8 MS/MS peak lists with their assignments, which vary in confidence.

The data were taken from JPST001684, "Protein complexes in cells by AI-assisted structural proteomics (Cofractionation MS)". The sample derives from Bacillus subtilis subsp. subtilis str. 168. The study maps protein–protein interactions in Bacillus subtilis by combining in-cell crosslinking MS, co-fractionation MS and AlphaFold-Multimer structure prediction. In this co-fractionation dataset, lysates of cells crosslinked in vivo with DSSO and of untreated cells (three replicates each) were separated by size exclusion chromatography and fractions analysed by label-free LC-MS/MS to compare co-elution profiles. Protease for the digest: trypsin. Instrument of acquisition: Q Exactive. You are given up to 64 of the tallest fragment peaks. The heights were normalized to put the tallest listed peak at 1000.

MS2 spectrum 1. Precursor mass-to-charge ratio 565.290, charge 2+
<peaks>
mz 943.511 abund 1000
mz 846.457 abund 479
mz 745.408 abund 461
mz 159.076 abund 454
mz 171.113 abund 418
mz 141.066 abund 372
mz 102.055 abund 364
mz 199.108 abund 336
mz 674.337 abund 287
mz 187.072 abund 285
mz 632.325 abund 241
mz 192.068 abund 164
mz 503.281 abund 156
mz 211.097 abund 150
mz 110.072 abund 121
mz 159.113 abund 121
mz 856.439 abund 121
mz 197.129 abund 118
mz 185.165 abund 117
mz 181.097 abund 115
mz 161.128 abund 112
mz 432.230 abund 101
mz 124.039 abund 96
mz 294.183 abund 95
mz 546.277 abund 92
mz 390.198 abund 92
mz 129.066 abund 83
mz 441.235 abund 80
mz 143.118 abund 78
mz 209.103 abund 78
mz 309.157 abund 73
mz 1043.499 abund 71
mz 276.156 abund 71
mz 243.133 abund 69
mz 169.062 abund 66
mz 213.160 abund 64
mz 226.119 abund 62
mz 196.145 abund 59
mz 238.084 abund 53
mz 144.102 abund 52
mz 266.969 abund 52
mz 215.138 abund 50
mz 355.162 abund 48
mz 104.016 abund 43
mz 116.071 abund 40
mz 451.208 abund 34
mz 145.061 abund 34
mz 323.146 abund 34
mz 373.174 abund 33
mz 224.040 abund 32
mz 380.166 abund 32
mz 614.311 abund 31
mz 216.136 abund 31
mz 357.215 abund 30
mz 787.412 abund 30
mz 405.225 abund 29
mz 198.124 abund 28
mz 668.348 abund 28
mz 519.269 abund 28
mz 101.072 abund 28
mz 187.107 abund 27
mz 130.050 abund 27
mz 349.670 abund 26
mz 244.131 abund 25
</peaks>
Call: unidentified
Precursor neutral mass: 1128.565 Da

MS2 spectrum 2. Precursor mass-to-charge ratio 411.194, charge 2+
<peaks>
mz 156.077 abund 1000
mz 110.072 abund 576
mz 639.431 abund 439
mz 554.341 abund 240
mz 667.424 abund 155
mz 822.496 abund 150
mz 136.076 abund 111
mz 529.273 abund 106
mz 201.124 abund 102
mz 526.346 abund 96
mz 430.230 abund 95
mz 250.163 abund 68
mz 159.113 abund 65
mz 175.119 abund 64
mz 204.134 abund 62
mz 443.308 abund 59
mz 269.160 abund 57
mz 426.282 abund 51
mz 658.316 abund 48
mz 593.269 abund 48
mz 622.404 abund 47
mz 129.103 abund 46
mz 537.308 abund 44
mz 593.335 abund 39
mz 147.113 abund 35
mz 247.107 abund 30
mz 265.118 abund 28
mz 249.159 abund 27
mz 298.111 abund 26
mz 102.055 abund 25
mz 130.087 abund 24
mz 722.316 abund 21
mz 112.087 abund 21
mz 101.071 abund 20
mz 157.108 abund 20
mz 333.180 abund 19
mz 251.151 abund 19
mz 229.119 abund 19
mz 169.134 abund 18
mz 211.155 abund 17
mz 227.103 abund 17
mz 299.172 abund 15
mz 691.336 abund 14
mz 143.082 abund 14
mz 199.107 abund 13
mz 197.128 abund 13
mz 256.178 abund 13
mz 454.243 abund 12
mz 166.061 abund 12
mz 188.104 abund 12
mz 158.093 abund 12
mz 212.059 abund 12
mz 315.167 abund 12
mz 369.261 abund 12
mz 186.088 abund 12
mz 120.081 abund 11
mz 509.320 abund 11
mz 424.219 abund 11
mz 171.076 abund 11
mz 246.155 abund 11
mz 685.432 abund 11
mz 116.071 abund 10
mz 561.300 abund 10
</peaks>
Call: VEGM(+15.99)E(+14.02)AR
ID confidence: very weak
Close rivals: VTMDEAR - very weak
Precursor neutral mass: 820.373 Da
Peaks accounted for for the leading candidate:
<peaks>
mz 156.077 abund 1000 "unknown"
mz 110.072 abund 576 "unknown"
mz 639.431 abund 439 "unknown"
mz 554.341 abund 240 "unknown"
mz 667.424 abund 155 "unknown"
mz 822.496 abund 150 "unknown"
mz 136.076 abund 111 "unknown"
mz 529.273 abund 106 "y5-CH4SO"
mz 201.124 abund 102 "a2"
mz 526.346 abund 96 "unknown"
mz 430.230 abund 95 "unknown"
mz 250.163 abund 68 "unknown"
mz 159.113 abund 65 "unknown"
mz 175.119 abund 64 "y1"
mz 204.134 abund 62 "unknown"
mz 443.308 abund 59 "unknown"
mz 269.160 abund 57 "unknown"
mz 426.282 abund 51 "unknown"
mz 658.316 abund 48 "y6-CH4SO"
mz 593.269 abund 48 "y5"
mz 622.404 abund 47 "unknown"
mz 129.103 abund 46 "unknown"
mz 537.308 abund 44 "unknown"
mz 593.335 abund 39 "unknown"
mz 147.113 abund 35 "unknown"
mz 247.107 abund 30 "unknown"
mz 265.118 abund 28 "unknown"
mz 249.159 abund 27 "unknown"
mz 298.111 abund 26 "unknown"
mz 102.055 abund 25 "imm. E"
mz 130.087 abund 24 "unknown"
mz 722.316 abund 21 "y6"
mz 112.087 abund 21 "imm. R-NH3"
mz 101.071 abund 20 "unknown"
mz 157.108 abund 20 "y1-H2O"
mz 333.180 abund 19 "unknown"
mz 251.151 abund 19 "unknown"
mz 229.119 abund 19 "b2"
mz 169.134 abund 18 "unknown"
mz 211.155 abund 17 "unknown"
mz 227.103 abund 17 "unknown"
mz 299.172 abund 15 "unknown"
mz 691.336 abund 14 "unknown"
mz 143.082 abund 14 "unknown"
mz 199.107 abund 13 "unknown"
mz 197.128 abund 13 "unknown"
mz 256.178 abund 13 "unknown"
mz 454.243 abund 12 "unknown"
mz 166.061 abund 12 "unknown"
mz 188.104 abund 12 "unknown"
mz 158.093 abund 12 "y1-NH3"
mz 212.059 abund 12 "unknown"
mz 315.167 abund 12 "unknown"
mz 369.261 abund 12 "unknown"
mz 186.088 abund 12 "unknown"
mz 120.081 abund 11 "unknown"
mz 509.320 abund 11 "unknown"
mz 424.219 abund 11 "unknown"
mz 171.076 abund 11 "unknown"
mz 246.155 abund 11 "y2"
mz 685.432 abund 11 "unknown"
mz 116.071 abund 10 "unknown"
mz 561.300 abund 10 "unknown"
</peaks>

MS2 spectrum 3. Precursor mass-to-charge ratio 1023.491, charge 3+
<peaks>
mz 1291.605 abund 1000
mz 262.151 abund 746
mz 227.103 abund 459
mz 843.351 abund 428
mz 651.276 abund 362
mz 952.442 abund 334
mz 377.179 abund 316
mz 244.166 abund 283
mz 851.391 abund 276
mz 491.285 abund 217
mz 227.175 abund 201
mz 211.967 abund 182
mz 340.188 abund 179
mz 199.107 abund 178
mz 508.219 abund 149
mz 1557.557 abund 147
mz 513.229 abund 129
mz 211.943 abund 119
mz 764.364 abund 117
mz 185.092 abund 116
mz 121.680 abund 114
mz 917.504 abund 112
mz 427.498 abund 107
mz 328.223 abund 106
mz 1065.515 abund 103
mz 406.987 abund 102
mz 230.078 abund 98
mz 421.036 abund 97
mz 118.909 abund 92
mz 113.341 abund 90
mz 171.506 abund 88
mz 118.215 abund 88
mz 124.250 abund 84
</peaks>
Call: LLTYLTTEPSVNDSQDPEITSIE(+14.02)MDSR
ID confidence: weak
Precursor neutral mass: 3067.451 Da
Peaks accounted for:
<peaks>
mz 1291.605 abund 1000 "y11"
mz 262.151 abund 746 "y2"
mz 227.103 abund 459 "int EP"
mz 843.351 abund 428 "unknown"
mz 651.276 abund 362 "y5"
mz 952.442 abund 334 "y8"
mz 377.179 abund 316 "y3"
mz 244.166 abund 283 "unknown"
mz 851.391 abund 276 "y7"
mz 491.285 abund 217 "b4"
mz 227.175 abund 201 "b2"
mz 211.967 abund 182 "unknown"
mz 340.188 abund 179 "int PEI"
mz 199.107 abund 178 "int EP-CO"
mz 508.219 abund 149 "y4"
mz 1557.557 abund 147 "unknown"
mz 513.229 abund 129 "int PSVND"
mz 211.943 abund 119 "unknown"
mz 764.364 abund 117 "y6"
mz 185.092 abund 116 "int PS"
mz 121.680 abund 114 "unknown"
mz 917.504 abund 112 "b8-H2O"
mz 427.498 abund 107 "unknown"
mz 328.223 abund 106 "b3"
mz 1065.515 abund 103 "y9"
mz 406.987 abund 102 "unknown"
mz 230.078 abund 98 "int ND"
mz 421.036 abund 97 "unknown"
mz 118.909 abund 92 "unknown"
mz 113.341 abund 90 "unknown"
mz 171.506 abund 88 "unknown"
mz 118.215 abund 88 "unknown"
mz 124.250 abund 84 "unknown"
</peaks>

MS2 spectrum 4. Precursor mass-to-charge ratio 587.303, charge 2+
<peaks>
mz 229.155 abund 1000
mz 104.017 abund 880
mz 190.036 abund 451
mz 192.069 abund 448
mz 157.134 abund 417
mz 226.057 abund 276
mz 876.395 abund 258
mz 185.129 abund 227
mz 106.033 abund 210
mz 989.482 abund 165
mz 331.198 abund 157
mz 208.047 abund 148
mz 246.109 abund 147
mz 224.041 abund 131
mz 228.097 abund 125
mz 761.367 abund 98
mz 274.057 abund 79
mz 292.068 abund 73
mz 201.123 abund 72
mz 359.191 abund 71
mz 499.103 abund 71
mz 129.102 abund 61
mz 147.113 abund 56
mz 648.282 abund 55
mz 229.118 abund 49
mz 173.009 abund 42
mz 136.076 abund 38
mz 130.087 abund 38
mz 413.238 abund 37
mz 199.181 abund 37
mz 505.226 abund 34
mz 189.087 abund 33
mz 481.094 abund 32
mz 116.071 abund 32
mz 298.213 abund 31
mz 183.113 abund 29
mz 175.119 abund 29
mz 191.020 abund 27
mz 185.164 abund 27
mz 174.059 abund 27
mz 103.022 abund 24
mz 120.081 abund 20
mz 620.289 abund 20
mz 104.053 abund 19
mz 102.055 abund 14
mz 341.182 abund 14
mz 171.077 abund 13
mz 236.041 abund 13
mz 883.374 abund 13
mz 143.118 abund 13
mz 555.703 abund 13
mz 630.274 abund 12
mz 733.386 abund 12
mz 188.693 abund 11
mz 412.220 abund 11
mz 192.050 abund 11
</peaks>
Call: ALIDIE(+14.02)NEDK
ID confidence: strong
Chemical formula: C50H84N12O20
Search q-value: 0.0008
Precursor neutral mass: 1172.591 Da
Peaks accounted for:
<peaks>
mz 229.155 abund 1000 "unknown"
mz 104.017 abund 880 "unknown"
mz 190.036 abund 451 "unknown"
mz 192.069 abund 448 "unknown"
mz 157.134 abund 417 "a2"
mz 226.057 abund 276 "unknown"
mz 876.395 abund 258 "y7"
mz 185.129 abund 227 "b2"
mz 106.033 abund 210 "unknown"
mz 989.482 abund 165 "y8"
mz 331.198 abund 157 "unknown"
mz 208.047 abund 148 "unknown"
mz 246.109 abund 147 "unknown"
mz 224.041 abund 131 "unknown"
mz 228.097 abund 125 "unknown"
mz 761.367 abund 98 "y6"
mz 274.057 abund 79 "unknown"
mz 292.068 abund 73 "unknown"
mz 201.123 abund 72 "unknown"
mz 359.191 abund 71 "unknown"
mz 499.103 abund 71 "unknown"
mz 129.102 abund 61 "y1-H2O"
mz 147.113 abund 56 "y1"
mz 648.282 abund 55 "y5"
mz 229.118 abund 49 "unknown"
mz 173.009 abund 42 "unknown"
mz 136.076 abund 38 "unknown"
mz 130.087 abund 38 "y1-NH3"
mz 413.238 abund 37 "b4"
mz 199.181 abund 37 "unknown"
mz 505.226 abund 34 "y4"
mz 189.087 abund 33 "unknown"
mz 481.094 abund 32 "unknown"
mz 116.071 abund 32 "unknown"
mz 298.213 abund 31 "b3"
mz 183.113 abund 29 "unknown"
mz 175.119 abund 29 "unknown"
mz 191.020 abund 27 "unknown"
mz 185.164 abund 27 "unknown"
mz 174.059 abund 27 "unknown"
mz 103.022 abund 24 "unknown"
mz 120.081 abund 20 "unknown"
mz 620.289 abund 20 "unknown"
mz 104.053 abund 19 "unknown"
mz 102.055 abund 14 "imm. E"
mz 341.182 abund 14 "unknown"
mz 171.077 abund 13 "unknown"
mz 236.041 abund 13 "unknown"
mz 883.374 abund 13 "unknown"
mz 143.118 abund 13 "unknown"
mz 555.703 abund 13 "unknown"
mz 630.274 abund 12 "y5-H2O"
mz 733.386 abund 12 "unknown"
mz 188.693 abund 11 "unknown"
mz 412.220 abund 11 "unknown"
mz 192.050 abund 11 "unknown"
</peaks>

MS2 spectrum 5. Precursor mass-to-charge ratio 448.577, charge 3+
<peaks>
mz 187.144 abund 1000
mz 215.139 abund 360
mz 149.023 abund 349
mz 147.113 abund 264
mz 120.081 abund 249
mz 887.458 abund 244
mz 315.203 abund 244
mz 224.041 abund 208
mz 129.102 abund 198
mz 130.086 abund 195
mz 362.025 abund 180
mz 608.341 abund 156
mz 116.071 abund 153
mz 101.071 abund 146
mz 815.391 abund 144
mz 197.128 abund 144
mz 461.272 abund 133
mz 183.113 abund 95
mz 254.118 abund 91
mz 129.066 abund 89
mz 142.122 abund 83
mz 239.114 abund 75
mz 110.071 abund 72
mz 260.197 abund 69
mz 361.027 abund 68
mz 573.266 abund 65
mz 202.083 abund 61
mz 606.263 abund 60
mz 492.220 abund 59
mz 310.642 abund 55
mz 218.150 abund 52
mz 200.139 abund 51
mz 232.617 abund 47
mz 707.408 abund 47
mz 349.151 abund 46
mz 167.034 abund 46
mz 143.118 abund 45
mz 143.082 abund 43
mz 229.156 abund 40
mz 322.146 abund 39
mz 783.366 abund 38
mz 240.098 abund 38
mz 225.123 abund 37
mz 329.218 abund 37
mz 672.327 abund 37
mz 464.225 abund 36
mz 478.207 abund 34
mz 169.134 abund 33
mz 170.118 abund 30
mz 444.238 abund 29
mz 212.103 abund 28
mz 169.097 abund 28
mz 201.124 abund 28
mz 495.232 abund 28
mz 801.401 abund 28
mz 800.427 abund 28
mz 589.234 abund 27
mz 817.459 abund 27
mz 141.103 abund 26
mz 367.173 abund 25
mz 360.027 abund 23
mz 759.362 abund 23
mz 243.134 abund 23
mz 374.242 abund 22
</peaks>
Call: no confident match
Precursor neutral mass: 1342.709 Da

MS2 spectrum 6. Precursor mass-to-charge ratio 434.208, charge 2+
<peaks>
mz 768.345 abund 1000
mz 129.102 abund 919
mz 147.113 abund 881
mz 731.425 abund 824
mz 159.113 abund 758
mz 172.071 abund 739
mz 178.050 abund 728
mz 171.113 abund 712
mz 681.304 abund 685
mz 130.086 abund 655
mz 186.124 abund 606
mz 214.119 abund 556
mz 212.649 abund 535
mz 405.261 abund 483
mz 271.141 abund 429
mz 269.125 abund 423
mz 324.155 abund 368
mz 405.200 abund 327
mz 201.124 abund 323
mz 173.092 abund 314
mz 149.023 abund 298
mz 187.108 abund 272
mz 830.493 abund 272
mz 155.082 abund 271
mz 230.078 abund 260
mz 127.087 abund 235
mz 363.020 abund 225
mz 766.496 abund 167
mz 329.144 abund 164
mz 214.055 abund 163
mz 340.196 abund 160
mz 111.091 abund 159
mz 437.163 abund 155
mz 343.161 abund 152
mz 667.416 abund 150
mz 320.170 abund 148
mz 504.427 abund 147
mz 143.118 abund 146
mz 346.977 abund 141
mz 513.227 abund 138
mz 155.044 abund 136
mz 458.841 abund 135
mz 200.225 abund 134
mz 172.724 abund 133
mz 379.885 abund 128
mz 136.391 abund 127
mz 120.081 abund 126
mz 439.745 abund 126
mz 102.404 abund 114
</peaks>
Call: no peptide assigned
Precursor neutral mass: 866.401 Da

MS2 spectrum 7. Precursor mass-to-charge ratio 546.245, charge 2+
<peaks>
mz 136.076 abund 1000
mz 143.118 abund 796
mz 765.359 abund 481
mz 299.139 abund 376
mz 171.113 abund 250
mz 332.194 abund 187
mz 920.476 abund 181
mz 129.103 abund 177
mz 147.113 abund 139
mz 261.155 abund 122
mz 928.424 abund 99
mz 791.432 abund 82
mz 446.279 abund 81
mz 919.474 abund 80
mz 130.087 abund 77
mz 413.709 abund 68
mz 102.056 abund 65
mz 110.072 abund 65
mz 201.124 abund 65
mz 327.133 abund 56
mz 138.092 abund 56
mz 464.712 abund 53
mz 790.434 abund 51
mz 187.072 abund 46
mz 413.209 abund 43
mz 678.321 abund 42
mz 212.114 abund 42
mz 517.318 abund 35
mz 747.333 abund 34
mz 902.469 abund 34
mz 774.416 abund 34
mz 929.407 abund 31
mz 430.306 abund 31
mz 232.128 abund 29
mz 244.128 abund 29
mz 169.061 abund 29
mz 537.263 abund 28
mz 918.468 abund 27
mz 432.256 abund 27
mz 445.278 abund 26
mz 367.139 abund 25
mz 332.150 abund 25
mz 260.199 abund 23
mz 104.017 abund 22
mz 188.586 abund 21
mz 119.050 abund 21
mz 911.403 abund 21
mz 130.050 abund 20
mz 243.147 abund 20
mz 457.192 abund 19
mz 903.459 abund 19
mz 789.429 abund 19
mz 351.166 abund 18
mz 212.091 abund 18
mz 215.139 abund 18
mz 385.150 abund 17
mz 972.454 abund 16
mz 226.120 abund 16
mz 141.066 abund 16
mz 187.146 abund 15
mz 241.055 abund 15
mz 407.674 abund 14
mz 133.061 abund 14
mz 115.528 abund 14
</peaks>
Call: YYSMDR(+14.02)DK
ID confidence: moderate
Close rivals: YYSMDRD(+14.02)K - very weak
Precursor neutral mass: 1090.475 Da
Peaks accounted for for the leading candidate:
<peaks>
mz 136.076 abund 1000 "imm. Y"
mz 143.118 abund 796 "unknown"
mz 765.359 abund 481 "y6"
mz 299.139 abund 376 "a2"
mz 171.113 abund 250 "unknown"
mz 332.194 abund 187 "unknown"
mz 920.476 abund 181 "unknown"
mz 129.103 abund 177 "y1-H2O"
mz 147.113 abund 139 "y1"
mz 261.155 abund 122 "unknown"
mz 928.424 abund 99 "y7"
mz 791.432 abund 82 "unknown"
mz 446.279 abund 81 "unknown"
mz 919.474 abund 80 "unknown"
mz 130.087 abund 77 "y1-NH3"
mz 413.709 abund 68 "unknown"
mz 102.056 abund 65 "unknown"
mz 110.072 abund 65 "unknown"
mz 201.124 abund 65 "unknown"
mz 327.133 abund 56 "b2"
mz 138.092 abund 56 "unknown"
mz 464.712 abund 53 "y7²⁺"
mz 790.434 abund 51 "unknown"
mz 187.072 abund 46 "unknown"
mz 413.209 abund 43 "unknown"
mz 678.321 abund 42 "y5"
mz 212.114 abund 42 "unknown"
mz 517.318 abund 35 "unknown"
mz 747.333 abund 34 "unknown"
mz 902.469 abund 34 "unknown"
mz 774.416 abund 34 "unknown"
mz 929.407 abund 31 "unknown"
mz 430.306 abund 31 "unknown"
mz 232.128 abund 29 "unknown"
mz 244.128 abund 29 "y2-H2O"
mz 169.061 abund 29 "unknown"
mz 537.263 abund 28 "unknown"
mz 918.468 abund 27 "unknown"
mz 432.256 abund 27 "y3"
mz 445.278 abund 26 "unknown"
mz 367.139 abund 25 "unknown"
mz 332.150 abund 25 "unknown"
mz 260.199 abund 23 "unknown"
mz 104.017 abund 22 "unknown"
mz 188.586 abund 21 "unknown"
mz 119.050 abund 21 "unknown"
mz 911.403 abund 21 "unknown"
mz 130.050 abund 20 "unknown"
mz 243.147 abund 20 "unknown"
mz 457.192 abund 19 "unknown"
mz 903.459 abund 19 "unknown"
mz 789.429 abund 19 "unknown"
mz 351.166 abund 18 "unknown"
mz 212.091 abund 18 "unknown"
mz 215.139 abund 18 "unknown"
mz 385.150 abund 17 "unknown"
mz 972.454 abund 16 "unknown"
mz 226.120 abund 16 "unknown"
mz 141.066 abund 16 "unknown"
mz 187.146 abund 15 "unknown"
mz 241.055 abund 15 "unknown"
mz 407.674 abund 14 "unknown"
mz 133.061 abund 14 "unknown"
mz 115.528 abund 14 "unknown"
</peaks>

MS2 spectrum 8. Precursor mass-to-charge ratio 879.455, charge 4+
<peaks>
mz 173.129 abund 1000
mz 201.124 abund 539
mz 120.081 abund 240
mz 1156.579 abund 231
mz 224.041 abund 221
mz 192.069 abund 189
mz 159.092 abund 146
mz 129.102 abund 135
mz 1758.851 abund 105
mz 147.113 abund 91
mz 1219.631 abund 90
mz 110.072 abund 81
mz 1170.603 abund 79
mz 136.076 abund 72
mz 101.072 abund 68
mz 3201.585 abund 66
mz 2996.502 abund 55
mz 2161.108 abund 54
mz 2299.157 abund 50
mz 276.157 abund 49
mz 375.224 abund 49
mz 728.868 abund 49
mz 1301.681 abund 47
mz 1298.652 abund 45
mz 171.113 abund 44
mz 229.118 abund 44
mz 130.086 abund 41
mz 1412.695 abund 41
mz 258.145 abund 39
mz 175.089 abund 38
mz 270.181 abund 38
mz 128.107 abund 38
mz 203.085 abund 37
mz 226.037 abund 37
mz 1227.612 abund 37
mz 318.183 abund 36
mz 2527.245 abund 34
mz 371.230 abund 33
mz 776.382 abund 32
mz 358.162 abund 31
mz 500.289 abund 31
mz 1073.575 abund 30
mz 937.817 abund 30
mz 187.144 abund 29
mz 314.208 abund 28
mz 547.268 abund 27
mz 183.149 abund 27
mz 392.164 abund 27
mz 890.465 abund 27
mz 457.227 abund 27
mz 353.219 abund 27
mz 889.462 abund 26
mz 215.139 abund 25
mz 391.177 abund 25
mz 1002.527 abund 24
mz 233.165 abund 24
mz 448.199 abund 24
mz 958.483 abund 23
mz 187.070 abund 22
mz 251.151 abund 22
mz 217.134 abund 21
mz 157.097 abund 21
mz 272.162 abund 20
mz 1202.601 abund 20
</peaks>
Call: TVLGFWGVQDLHTVVIE(+14.02)GHNAAPDQAQEIVEK
ID confidence: very weak
Close rivals: TVLGFWGVQD(+14.02)LHTVVIEGHNAAPDQAQEIVEK - very weak
Precursor neutral mass: 3513.791 Da
Peaks accounted for for the leading candidate:
<peaks>
mz 173.129 abund 1000 "a2"
mz 201.124 abund 539 "b2"
mz 120.081 abund 240 "imm. F"
mz 1156.579 abund 231 "y10"
mz 224.041 abund 221 "unknown"
mz 192.069 abund 189 "unknown"
mz 159.092 abund 146 "imm. W"
mz 129.102 abund 135 "y1-H2O"
mz 1758.851 abund 105 "unknown"
mz 147.113 abund 91 "y1"
mz 1219.631 abund 90 "b23-H2O²⁺"
mz 110.072 abund 81 "imm. H"
mz 1170.603 abund 79 "unknown"
mz 136.076 abund 72 "unknown"
mz 101.072 abund 68 "imm. Q"
mz 3201.585 abund 66 "y29"
mz 2996.502 abund 55 "unknown"
mz 2161.108 abund 54 "unknown"
mz 2299.157 abund 50 "y21"
mz 276.157 abund 49 "y2"
mz 375.224 abund 49 "y3"
mz 728.868 abund 49 "unknown"
mz 1301.681 abund 47 "unknown"
mz 1298.652 abund 45 "y12"
mz 171.113 abund 44 "int LG"
mz 229.118 abund 44 "int DL"
mz 130.086 abund 41 "y1-NH3"
mz 1412.695 abund 41 "y13"
mz 258.145 abund 39 "y2-H2O"
mz 175.089 abund 38 "unknown"
mz 270.181 abund 38 "int VLG"
mz 128.107 abund 38 "unknown"
mz 203.085 abund 37 "unknown"
mz 226.037 abund 37 "unknown"
mz 1227.612 abund 37 "y11"
mz 318.183 abund 36 "int LGF"
mz 2527.245 abund 34 "y23"
mz 371.230 abund 33 "b4"
mz 776.382 abund 32 "unknown"
mz 358.162 abund 31 "unknown"
mz 500.289 abund 31 "b5-H2O"
mz 1073.575 abund 30 "unknown"
mz 937.817 abund 30 "y26³⁺"
mz 187.144 abund 29 "unknown"
mz 314.208 abund 28 "b3"
mz 547.268 abund 27 "unknown"
mz 183.149 abund 27 "unknown"
mz 392.164 abund 27 "unknown"
mz 890.465 abund 27 "unknown"
mz 457.227 abund 27 "unknown"
mz 353.219 abund 27 "b4-H2O"
mz 889.462 abund 26 "unknown"
mz 215.139 abund 25 "unknown"
mz 391.177 abund 25 "int GFW"
mz 1002.527 abund 24 "unknown"
mz 233.165 abund 24 "unknown"
mz 448.199 abund 24 "int GFWG"
mz 958.483 abund 23 "unknown"
mz 187.070 abund 22 "unknown"
mz 251.151 abund 22 "int LH"
mz 217.134 abund 21 "unknown"
mz 157.097 abund 21 "int GV"
mz 272.162 abund 20 "unknown"
mz 1202.601 abund 20 "unknown"
</peaks>